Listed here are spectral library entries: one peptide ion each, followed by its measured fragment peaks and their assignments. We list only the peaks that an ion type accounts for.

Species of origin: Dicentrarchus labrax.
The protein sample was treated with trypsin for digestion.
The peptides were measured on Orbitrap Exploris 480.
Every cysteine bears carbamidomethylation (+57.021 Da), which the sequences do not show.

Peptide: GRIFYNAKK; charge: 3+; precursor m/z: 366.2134
120.081	61	immonium F
129.102	76	y1-H2O
130.086	21	y1-NH3
136.076	100	immonium Y
147.113	34	y1
197.103	7	b2-NH3
200.139	9	int. AK
214.130	19	b2
275.208	12	y2
299.217	11	a3
327.214	29	b3
346.245	14	y3
443.262	13	y4-NH3
446.288	18	a4
460.288	16	y4
474.283	60	b4
623.355	8	y5
637.348	12	b5
How sure: 0.99

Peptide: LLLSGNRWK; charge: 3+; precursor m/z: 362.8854
129.102	40	y1-H2O
130.086	16	y1-NH3
147.113	17	y1
199.180	84	a2
227.176	15	b2
374.198	47	y6²⁺
430.741	35	y7²⁺
660.356	35	y5
747.389	100	y6
How sure: 0.99

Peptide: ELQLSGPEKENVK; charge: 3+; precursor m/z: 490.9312
129.102	60	y1-H2O
130.086	24	y1-NH3
147.113	50	y1
214.156	19	int. LQ-CO
215.139	74	a2
225.124	31	b2-H2O
242.150	16	int. LQ
353.183	46	b3-H2O
422.232	36	y7²⁺
450.744	62	y8²⁺
494.259	100	y9²⁺
550.802	52	y10²⁺
605.828	21	y11-H2O²⁺
606.319	79	y11-NH3²⁺
614.834	14	y11²⁺
843.459	20	y7
900.478	15	y8
987.509	25	y9
How sure: 0.99